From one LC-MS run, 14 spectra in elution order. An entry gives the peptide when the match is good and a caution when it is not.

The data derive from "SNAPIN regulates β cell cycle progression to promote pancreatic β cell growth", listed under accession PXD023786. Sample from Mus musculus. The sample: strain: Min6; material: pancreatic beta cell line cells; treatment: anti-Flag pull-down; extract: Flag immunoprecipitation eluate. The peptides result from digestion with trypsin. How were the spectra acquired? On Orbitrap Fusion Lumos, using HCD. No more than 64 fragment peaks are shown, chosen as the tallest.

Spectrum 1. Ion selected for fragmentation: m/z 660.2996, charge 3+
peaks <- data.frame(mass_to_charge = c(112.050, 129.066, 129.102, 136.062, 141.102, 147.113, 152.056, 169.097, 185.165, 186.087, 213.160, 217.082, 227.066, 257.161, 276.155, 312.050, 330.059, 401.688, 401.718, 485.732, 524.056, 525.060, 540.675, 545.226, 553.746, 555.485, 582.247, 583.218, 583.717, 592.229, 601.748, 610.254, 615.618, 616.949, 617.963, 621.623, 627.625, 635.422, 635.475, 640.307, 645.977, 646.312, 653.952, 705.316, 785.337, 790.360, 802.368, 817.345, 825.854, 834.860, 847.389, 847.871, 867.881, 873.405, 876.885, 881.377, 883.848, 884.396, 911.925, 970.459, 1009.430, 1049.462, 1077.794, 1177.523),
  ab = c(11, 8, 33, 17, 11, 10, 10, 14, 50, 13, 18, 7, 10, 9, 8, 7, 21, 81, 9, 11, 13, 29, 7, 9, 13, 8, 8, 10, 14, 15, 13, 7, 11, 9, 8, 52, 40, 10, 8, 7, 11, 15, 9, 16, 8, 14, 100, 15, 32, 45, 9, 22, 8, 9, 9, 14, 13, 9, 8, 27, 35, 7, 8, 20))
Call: GAGVN[Deamidated]SEHQGAPAPGDSNQGK (98%)
Precursor error: -0.3 ppm; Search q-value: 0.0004; Protein match: Serum response factor-binding protein 1 (Srfbp1, Q9CZ91); Precursor neutral mass: 1977.877 Da
Peak labels:
129.07,b2
129.10,y1-18
147.11,y1
186.09,b3
401.69,y8(2+)
485.73,y10(2+)
553.75,b12(2+)
705.32,y7
785.34,y8-17
790.36,y16(2+)
802.37,y8
847.87,y17(2+)
873.41,y9
881.38,b9
970.46,y10
1009.43,b11
1177.52,b13

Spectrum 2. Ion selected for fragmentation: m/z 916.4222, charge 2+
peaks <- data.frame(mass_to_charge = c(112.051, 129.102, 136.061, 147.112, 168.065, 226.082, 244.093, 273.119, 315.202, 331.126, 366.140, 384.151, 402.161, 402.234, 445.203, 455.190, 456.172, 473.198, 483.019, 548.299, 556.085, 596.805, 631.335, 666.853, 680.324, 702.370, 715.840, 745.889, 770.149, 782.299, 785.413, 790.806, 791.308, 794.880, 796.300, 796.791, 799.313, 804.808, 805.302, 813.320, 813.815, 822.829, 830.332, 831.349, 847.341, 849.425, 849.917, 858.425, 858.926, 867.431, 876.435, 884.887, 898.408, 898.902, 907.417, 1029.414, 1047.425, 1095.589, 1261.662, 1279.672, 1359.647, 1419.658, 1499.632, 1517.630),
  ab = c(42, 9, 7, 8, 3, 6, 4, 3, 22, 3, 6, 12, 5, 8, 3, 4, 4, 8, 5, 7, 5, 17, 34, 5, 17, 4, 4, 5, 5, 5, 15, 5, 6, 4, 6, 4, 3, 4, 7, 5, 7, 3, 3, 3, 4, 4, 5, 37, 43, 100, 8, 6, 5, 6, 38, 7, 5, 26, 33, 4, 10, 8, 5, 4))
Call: ENSAAPS[Phospho]PGRPQSASPAK (98%)
Precursor error: +2.0 ppm; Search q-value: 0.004; Protein match: Paralemmin-1 (Palm, Q9Z0P4); Precursor neutral mass: 1830.830 Da
Peak labels:
129.10,y1-18
147.11,y1
226.08,b2-18
244.09,b2
273.12,internal-NSA
315.20,y3
331.13,b3
384.15,b4-18
402.16,b4
402.23,y4
445.20,a5
455.19,b5-18
456.17,b5-17
473.20,b5
548.30,y11(2+)
631.34,y13-98(2+)
666.85,y14-98(2+)
680.32,y13(2+)
702.37,y15-98(2+)
715.84,y14(2+)
745.89,y16-98(2+)
785.41,y8
794.88,y16(2+)
867.43,parent-98(2+)
907.42,parent-18(2+)
1029.41,b10-18
1047.43,b10
1095.59,y11
1261.66,y13-98
1359.65,y13
1419.66,b15-98
1499.63,b15-18
1517.63,b15

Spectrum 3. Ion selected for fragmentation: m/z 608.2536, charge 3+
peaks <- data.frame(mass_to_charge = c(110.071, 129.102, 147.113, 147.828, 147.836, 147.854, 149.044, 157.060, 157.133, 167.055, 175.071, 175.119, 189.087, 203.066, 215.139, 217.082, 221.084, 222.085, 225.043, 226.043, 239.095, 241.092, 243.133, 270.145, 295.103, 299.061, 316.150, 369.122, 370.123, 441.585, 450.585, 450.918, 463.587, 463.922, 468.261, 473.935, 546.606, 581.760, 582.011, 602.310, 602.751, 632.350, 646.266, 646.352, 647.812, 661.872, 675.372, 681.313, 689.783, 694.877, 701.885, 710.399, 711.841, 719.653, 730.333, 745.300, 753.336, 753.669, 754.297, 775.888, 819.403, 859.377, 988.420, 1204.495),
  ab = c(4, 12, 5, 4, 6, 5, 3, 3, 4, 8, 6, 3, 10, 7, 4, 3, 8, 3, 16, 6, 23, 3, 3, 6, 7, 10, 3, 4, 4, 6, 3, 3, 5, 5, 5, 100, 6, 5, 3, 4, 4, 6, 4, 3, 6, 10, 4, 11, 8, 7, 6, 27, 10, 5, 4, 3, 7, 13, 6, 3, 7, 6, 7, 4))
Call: unidentified
Precursor neutral mass: 1821.739 Da

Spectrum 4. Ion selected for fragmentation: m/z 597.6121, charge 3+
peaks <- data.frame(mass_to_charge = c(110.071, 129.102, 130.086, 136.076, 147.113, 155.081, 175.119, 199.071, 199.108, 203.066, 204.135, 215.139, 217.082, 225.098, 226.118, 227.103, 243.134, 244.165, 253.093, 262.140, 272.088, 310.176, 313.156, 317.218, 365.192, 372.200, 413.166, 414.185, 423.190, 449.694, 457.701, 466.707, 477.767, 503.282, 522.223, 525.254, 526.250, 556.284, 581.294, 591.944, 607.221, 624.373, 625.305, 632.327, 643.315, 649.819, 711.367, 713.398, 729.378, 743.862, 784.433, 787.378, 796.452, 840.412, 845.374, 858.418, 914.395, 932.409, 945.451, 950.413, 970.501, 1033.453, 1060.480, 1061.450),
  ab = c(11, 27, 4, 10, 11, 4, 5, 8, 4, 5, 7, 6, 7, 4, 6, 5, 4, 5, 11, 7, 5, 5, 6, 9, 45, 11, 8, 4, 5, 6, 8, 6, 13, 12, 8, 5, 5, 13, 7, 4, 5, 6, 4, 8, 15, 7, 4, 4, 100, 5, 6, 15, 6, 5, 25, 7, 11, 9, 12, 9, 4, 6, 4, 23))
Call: GRGTPSSSDSEPEGELGK via the M+1 peak (99%)
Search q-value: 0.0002; Protein match: Hepatoma-derived growth factor-related protein 2 (Hdgfl2, Q3UMU9); Precursor neutral mass: 1789.814 Da (M+1 peak)
Peak labels:
129.10,y1-18
130.09,y1-17
147.11,y1
199.07,internal-SE-18
199.11,internal-TP
203.07,internal-SD
204.14,y2
215.14,internal-EL-28
217.08,internal-SE
227.10,internal-EP
243.13,internal-EL
313.16,b7-18(2+)
317.22,y3
365.19,y7(2+)
372.20,b4
413.17,internal-EPEG
414.19,b9-18(2+)
423.19,b9(2+)
457.70,b10-18(2+)
466.71,b10(2+)
503.28,y5
522.22,b11-18(2+)
526.25,internal-PEGEL
556.28,b6
625.31,b7-18
632.33,y6
643.32,b7
711.37,y7-18
729.38,y7
840.41,y8-18
845.37,b9
858.42,y8
914.40,b10-18
932.41,b10
945.45,y9
1033.45,a11
1060.48,y10
1061.45,b11

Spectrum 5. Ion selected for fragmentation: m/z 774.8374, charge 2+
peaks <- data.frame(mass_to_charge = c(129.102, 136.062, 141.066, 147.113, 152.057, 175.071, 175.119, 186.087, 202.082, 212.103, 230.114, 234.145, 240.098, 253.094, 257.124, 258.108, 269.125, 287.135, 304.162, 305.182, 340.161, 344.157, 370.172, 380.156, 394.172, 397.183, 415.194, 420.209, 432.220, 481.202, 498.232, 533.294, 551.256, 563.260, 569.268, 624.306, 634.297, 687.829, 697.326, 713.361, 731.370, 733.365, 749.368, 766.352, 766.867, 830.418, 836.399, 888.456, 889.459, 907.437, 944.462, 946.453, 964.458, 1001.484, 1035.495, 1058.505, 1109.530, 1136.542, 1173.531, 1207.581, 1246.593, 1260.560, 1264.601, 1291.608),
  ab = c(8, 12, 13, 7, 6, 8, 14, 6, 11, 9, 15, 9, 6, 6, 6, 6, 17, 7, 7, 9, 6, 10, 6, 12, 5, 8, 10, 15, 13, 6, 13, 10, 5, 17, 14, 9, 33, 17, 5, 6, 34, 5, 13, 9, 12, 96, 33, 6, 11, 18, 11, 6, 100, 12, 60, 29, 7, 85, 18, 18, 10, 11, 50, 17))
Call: SSNSDGGNPVAMQER (99%)
Precursor error: -2.1 ppm; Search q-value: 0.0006; Protein match: Protein phosphatase 1B (Ppm1b, Q99NF7); Precursor neutral mass: 1547.660 Da; Peptide ends: one end was not made by the enzyme
Peak labels:
175.07,b2
175.12,y1
269.13,internal-GNP
287.14,y2-17
304.16,y2
415.19,y3-17
432.22,y3
563.26,y4
634.30,y5
733.37,y6
830.42,y7
944.46,y8
1001.48,y9
1058.51,y10
1173.53,y11
1260.56,y12

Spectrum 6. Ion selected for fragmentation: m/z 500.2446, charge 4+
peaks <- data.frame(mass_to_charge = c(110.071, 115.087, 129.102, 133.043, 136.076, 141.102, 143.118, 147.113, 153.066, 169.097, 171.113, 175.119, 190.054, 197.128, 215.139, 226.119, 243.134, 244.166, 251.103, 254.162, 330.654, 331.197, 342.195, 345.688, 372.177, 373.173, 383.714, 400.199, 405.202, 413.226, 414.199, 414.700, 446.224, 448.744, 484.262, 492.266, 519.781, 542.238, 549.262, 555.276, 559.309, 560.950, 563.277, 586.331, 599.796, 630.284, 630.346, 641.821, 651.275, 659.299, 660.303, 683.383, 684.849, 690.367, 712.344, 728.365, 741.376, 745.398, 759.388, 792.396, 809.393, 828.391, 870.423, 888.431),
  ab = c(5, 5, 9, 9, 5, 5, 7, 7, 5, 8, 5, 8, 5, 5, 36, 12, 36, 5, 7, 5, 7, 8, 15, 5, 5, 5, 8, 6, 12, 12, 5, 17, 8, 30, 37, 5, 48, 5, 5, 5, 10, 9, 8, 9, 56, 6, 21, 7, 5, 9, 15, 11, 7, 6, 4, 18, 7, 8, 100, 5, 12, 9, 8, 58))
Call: ESTPQSGIC[Carbamidomethyl]AAAAGR[Methyl]GHSAR (80%)
Precursor neutral mass: 1996.949 Da
Peak labels:
110.07,Imm-H
133.04,Imm-C(cam)
175.12,y1
400.20,y12(3+)
413.23,y8(2+)
414.20,internal-STPQ
446.22,y18(4+)
448.74,y9(2+)
484.26,y10(2+)
519.78,y11(2+)
560.95,y17(3+)
599.80,y12(2+)
684.85,y14(2+)
728.37,y15(2+)
792.40,y16(2+)

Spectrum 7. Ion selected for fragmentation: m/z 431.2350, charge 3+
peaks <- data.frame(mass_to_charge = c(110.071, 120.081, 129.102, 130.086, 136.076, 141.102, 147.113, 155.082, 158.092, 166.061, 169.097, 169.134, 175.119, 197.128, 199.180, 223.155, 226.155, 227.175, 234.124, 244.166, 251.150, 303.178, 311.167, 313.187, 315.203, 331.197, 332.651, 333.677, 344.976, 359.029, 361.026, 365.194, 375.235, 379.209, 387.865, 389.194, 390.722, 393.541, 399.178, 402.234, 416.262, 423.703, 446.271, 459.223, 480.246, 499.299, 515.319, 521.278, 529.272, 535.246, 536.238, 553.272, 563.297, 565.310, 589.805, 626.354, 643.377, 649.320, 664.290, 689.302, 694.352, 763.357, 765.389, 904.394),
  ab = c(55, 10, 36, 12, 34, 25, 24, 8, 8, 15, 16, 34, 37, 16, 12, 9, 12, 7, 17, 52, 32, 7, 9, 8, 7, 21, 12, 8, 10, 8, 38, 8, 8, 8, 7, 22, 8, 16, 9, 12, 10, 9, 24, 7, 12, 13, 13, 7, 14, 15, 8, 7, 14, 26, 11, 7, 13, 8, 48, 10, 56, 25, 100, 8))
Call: LHNFHQLSAPK (99%)
Precursor error: -0.1 ppm; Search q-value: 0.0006; Protein match: Protein arginine N-methyltransferase 5 (Prmt5, Q8CIG8); Precursor neutral mass: 1290.683 Da
Peak labels:
110.07,Imm-H
120.08,Imm-F
129.10,y1-18
130.09,y1-17
147.11,y1
223.16,a2
226.16,y2-18
244.17,y2
251.15,b2
313.19,y6-18(2+)
315.20,y3
365.19,b3
379.21,internal-HQL
389.19,b6(2+)
390.72,y7(2+)
393.54,y10(3+)
399.18,internal-HNF
402.23,y4
480.25,b8-18(2+)
515.32,y5
521.28,y9(2+)
536.24,internal-HNFH
589.81,y10(2+)
626.35,y6-17
643.38,y6
649.32,b5

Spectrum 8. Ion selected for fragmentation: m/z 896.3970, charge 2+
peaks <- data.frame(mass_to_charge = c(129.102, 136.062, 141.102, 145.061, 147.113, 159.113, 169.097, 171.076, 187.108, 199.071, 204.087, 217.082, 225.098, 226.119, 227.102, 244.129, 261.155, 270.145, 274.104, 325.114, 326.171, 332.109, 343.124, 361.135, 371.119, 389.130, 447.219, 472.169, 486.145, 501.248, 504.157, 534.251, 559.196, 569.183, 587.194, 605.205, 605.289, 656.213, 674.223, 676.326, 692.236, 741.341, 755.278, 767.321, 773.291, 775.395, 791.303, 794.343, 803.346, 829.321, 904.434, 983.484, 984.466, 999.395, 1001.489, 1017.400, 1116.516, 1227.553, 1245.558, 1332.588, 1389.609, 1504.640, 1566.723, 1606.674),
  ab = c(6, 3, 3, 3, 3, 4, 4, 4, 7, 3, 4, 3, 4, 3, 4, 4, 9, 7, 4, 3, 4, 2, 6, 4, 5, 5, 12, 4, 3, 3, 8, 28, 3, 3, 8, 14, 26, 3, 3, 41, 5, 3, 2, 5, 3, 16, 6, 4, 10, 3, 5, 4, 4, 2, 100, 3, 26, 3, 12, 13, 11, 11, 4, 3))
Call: VSTN[Deamidated]GSEDPEVAASGENK (99%)
Precursor error: -0.7 ppm; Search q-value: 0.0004; Protein match: E3 ubiquitin-protein ligase Itchy (Itch, Q8C863); Precursor neutral mass: 1790.779 Da
Peak labels:
129.10,y1-18
145.06,internal-GS
147.11,y1
159.11,a2
169.10,b2-18
187.11,b2
199.07,internal-TN[Deamidated]-18
217.08,internal-TN[Deamidated]
227.10,internal-PE
244.13,y2-17
261.16,y2
270.15,b3-18
274.10,internal-TN[Deamidated]G
326.17,internal-PEV
332.11,internal-SED
361.14,internal-STN[Deamidated]G
389.13,internal-N[Deamidated]GSE
447.22,y4
501.25,y10(2+)
534.25,y5
605.29,y6
676.33,y7
773.29,b8-18
775.40,y8
791.30,b8
794.34,y16-18(2+)
803.35,y16(2+)
904.43,y9
983.48,y10-18
984.47,y10-17
999.40,b10-18
1001.49,y10
1017.40,b10
1116.52,y11
1227.55,y12-18
1245.56,y12
1332.59,y13
1389.61,y14
1504.64,y15

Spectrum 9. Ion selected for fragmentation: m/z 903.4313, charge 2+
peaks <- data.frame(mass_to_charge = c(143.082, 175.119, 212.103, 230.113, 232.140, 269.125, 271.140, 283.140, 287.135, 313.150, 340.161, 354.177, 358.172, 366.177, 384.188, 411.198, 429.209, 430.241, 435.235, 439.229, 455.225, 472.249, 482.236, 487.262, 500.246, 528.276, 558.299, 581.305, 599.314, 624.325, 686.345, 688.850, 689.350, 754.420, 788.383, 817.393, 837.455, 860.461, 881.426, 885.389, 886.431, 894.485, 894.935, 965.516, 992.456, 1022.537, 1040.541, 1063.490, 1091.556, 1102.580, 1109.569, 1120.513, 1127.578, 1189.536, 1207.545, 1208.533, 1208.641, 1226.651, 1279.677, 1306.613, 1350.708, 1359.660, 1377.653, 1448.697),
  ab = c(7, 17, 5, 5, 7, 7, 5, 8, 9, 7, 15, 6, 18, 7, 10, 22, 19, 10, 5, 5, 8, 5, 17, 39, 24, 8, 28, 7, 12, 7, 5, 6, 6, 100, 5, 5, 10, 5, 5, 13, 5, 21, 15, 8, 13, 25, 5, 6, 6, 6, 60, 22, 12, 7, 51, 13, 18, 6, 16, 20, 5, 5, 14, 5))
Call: AAAGSAAVSGAGT[Phospho]PVAGPTGR (99%)
Precursor error: +0.6 ppm; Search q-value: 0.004; Protein match: SNARE-associated protein Snapin (Snapin, Q9Z266); Precursor neutral mass: 1804.848 Da
Peak labels:
143.08,b2
175.12,y1
212.10,internal-SAA-18
230.11,internal-SAA
232.14,y2
271.14,b4
287.14,internal-AAGS
313.15,internal-GPTG
340.16,b5-18
358.17,b5
411.20,b6-18
429.21,b6
430.24,y4
472.25,a7
482.24,b7-18
487.26,y5
500.25,b7
558.30,y6
581.31,b8-18
599.31,b8
686.35,b9
754.42,y8
837.46,y9-98
894.49,y10-98
965.52,y11-98
992.46,y10
1022.54,y12-98
1063.49,y11
1109.57,y13-98
1120.51,y12
1189.54,y13-18
1207.55,y13
1208.64,y14-98
1279.68,y15-98
1306.61,y14
1350.71,y16-98
1377.65,y15
1448.70,y16

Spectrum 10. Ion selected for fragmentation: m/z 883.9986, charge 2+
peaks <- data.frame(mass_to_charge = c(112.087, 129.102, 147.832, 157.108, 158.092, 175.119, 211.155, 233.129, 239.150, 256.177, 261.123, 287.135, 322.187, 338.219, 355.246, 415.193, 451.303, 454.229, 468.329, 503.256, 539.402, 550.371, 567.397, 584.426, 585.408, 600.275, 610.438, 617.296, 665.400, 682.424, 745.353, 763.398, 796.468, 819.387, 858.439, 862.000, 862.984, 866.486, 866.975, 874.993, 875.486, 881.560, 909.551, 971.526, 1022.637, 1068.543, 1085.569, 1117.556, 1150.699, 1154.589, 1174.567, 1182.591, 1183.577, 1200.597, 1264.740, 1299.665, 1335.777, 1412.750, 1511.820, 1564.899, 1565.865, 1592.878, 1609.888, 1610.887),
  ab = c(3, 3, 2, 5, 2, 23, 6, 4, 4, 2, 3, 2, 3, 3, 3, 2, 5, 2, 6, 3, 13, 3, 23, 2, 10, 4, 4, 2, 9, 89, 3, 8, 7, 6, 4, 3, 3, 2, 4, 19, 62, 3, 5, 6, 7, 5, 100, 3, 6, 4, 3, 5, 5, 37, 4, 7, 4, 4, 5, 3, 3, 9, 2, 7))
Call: RVVLVN[Deamidated]NILQNAQER (99%)
Precursor error: +1.6 ppm; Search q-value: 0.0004; Protein match: SNARE-associated protein Snapin (Snapin, Q9Z266); Precursor neutral mass: 1765.983 Da
Peak labels:
112.09,Imm-R-17
157.11,y1-18
158.09,y1-17
175.12,y1
239.15,b2-17
256.18,b2
287.14,y2-17
338.22,b3-17
355.25,b3
415.19,y3-17
451.30,b4-17
468.33,b4
503.26,y4
539.40,a5
550.37,b5-17
567.40,b5
600.28,y5-17
617.30,y5
665.40,b6-17
682.42,b6
745.35,y6
796.47,b7
858.44,y7
874.99,parent-18(2+)
875.49,parent-17(2+)
881.56,a8
909.55,b8
971.53,y8
1022.64,b9
1068.54,y9-17
1085.57,y9
1150.70,b10
1182.59,y10-18
1183.58,y10-17
1200.60,y10
1264.74,b11
1299.67,y11
1335.78,b12
1412.75,y12
1511.82,y13
1592.88,b14
1610.89,y14

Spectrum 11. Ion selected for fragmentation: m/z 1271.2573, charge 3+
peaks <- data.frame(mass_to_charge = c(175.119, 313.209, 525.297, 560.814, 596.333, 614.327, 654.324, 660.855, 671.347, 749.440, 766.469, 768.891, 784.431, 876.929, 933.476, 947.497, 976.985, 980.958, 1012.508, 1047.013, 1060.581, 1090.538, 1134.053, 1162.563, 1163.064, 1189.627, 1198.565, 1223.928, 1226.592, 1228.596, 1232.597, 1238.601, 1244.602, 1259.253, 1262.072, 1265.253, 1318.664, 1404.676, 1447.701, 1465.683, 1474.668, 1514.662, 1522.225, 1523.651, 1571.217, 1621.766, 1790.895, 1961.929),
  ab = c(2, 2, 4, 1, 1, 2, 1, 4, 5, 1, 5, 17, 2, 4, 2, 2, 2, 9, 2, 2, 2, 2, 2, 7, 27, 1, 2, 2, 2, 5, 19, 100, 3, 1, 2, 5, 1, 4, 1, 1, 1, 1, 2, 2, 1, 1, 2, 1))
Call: RRPGTVVPGEAAETDSELSAS[Phospho]SSEEELYLGPSGPTR (90%)
Precursor error: -2.2 ppm; Protein match: Biogenesis of lysosome-related organelles complex 1 subunit 3 (Bloc1s3, Q5U5M8); Precursor neutral mass: 3810.750 Da
Peak labels:
175.12,y1
313.21,b2
525.30,b10(2+)
560.81,b11(2+)
596.33,b12(2+)
614.33,y6
654.32,y7-17
660.86,b13(2+)
671.35,y7
749.44,b7-17
766.47,b7
768.89,b15(2+)
784.43,y8
876.93,b17(2+)
933.48,b18(2+)
947.50,y9
976.99,b19(2+)
1012.51,b20(2+)
1047.01,b21-98(2+)
1060.58,y10
1090.54,b22-98(2+)
1134.05,b23-98(2+)
1189.63,y11
1198.57,b24-98(2+)
1238.60,parent-98(3+)
1262.07,y24-98(2+)
1265.25,parent-18(3+)
1318.66,y12
1447.70,y13
1465.68,b28-98(2+)
1474.67,y29-98(2+)
1514.66,b28(2+)
1522.23,b29-98(2+)
1523.65,y29(2+)
1571.22,b29(2+)
1621.77,y15
1961.93,y19-98

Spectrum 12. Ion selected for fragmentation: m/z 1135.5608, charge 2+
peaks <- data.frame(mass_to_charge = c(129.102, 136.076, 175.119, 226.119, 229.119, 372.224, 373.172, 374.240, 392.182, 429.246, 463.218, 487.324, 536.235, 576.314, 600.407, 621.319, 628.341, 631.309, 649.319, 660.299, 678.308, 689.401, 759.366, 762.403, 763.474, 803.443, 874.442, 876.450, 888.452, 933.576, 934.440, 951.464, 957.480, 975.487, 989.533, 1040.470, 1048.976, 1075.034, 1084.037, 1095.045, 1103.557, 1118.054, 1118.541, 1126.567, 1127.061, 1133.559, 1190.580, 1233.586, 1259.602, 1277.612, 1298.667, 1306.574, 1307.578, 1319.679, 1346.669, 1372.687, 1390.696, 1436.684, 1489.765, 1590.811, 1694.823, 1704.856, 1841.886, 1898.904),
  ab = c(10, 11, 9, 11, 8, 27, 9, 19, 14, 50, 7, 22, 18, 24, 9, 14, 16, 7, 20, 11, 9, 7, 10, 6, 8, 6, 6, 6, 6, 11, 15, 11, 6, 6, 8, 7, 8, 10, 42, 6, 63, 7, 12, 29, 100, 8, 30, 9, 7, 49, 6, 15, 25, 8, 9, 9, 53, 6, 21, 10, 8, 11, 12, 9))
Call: QPQQRPTDMSALNNLFGPQK (90%)
Precursor error: -8.9 ppm; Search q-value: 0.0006; Protein match: SCY1-like protein 2 (Scyl2, Q8CFE4); Precursor neutral mass: 2269.107 Da
Peak labels:
129.10,y1-18
226.12,b2
372.22,y3
429.25,y4
576.31,y5
689.40,y6
803.44,y7
934.44,b8-17
951.46,b8
1126.57,parent-18(2+)
1127.06,parent-17(2+)
1319.68,y12
1694.82,b15
1841.89,b16
1898.90,b17

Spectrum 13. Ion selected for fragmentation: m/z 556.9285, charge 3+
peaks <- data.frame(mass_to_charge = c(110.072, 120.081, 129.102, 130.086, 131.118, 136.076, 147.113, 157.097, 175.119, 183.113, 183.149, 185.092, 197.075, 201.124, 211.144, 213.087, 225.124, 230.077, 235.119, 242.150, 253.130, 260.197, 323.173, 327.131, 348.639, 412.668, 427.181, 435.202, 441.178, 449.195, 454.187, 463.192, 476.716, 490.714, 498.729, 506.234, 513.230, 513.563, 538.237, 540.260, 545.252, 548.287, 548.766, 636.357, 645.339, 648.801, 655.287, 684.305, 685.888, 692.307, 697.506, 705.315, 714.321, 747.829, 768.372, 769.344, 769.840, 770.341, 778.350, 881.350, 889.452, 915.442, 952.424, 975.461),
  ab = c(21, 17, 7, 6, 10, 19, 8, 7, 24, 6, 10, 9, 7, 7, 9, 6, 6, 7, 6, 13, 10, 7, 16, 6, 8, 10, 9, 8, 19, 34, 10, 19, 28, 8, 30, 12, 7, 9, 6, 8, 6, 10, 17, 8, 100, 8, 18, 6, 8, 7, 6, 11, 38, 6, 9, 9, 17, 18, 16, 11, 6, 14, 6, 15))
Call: IQMGIDQTVPLMER + a calcium ion in place of two protons (+37.947 Da) (site open) (90%)
Protein match: BLOC-1-related complex subunit 5 (Borcs5, Q9D920); Precursor neutral mass: 1667.764 Da
Peak labels:
175.12,y1
225.12,b2-17
242.15,b2
323.17,y5(2+)
435.20,y3
548.29,y4
645.34,y5
648.80,y11(2+)
705.32,y12-18(2+)
714.32,y12(2+)
769.34,y13-18(2+)
769.84,y13-17(2+)
770.34,y13-17(2+)+i
778.35,y13(2+)

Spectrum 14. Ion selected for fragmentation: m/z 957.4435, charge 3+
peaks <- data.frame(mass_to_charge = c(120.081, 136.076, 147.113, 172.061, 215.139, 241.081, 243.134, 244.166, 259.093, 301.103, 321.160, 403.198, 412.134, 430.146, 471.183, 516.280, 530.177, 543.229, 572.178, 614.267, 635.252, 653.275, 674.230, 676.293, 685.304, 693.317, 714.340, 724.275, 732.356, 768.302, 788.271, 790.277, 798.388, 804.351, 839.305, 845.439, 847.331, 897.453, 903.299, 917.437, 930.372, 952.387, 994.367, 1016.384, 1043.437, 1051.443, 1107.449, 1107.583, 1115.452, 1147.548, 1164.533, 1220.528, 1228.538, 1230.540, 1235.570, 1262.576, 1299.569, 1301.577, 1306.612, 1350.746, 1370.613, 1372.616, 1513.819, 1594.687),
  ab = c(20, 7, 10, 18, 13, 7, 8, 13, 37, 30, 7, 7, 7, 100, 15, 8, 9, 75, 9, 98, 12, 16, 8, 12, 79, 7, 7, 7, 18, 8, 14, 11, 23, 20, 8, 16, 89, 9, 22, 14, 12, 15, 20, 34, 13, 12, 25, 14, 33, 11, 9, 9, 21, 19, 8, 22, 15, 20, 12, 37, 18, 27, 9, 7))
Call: EISPFSALPDSTFQQILM[Oxidation]PDEDDEK via the M+2 peak (85%)
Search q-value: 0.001; Protein match: F-box only protein 30 (Fbxo30, Q8BJL1); Precursor neutral mass: 2869.309 Da (M+2 peak)
Peak labels:
120.08,Imm-F
147.11,y1
215.14,a2
243.13,b2
635.25,y5
714.34,b7-18
732.36,b7
845.44,b8
847.33,y7
930.37,y8-64
994.37,y8
1107.45,y9
1220.53,y10